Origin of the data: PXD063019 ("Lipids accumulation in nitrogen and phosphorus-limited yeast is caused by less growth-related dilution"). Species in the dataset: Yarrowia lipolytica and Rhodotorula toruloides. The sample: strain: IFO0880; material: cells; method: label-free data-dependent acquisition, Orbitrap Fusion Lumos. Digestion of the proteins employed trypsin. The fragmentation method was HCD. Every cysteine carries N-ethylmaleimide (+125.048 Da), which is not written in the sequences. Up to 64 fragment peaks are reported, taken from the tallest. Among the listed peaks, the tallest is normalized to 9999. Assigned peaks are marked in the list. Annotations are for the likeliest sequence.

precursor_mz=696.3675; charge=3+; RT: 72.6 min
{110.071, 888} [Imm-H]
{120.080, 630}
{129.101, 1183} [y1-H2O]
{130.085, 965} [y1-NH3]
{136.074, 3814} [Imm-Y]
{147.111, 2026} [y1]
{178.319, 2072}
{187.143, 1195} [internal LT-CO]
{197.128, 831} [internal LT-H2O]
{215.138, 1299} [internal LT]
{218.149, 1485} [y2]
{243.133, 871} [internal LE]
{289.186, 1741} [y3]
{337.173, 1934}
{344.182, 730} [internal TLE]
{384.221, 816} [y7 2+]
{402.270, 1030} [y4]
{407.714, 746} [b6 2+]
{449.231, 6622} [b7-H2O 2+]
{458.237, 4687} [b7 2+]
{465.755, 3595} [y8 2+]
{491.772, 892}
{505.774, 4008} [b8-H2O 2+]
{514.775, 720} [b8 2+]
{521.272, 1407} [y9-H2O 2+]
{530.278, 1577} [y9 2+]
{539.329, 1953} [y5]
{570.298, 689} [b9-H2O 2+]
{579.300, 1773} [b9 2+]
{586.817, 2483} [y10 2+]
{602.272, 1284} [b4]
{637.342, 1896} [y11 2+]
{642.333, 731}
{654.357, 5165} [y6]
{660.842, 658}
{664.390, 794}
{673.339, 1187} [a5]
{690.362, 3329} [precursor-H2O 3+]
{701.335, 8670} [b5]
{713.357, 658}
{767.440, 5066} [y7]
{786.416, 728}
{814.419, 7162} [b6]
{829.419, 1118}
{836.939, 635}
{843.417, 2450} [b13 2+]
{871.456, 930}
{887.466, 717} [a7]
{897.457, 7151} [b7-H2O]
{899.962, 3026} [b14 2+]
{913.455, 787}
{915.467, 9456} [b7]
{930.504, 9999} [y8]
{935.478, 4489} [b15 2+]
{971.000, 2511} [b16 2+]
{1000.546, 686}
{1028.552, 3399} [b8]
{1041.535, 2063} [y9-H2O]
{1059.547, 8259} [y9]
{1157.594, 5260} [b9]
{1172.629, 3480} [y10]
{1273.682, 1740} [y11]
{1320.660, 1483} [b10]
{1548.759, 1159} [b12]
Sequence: REH[+15.9949]YVLTLEYLDHIAAK
How sure: moderate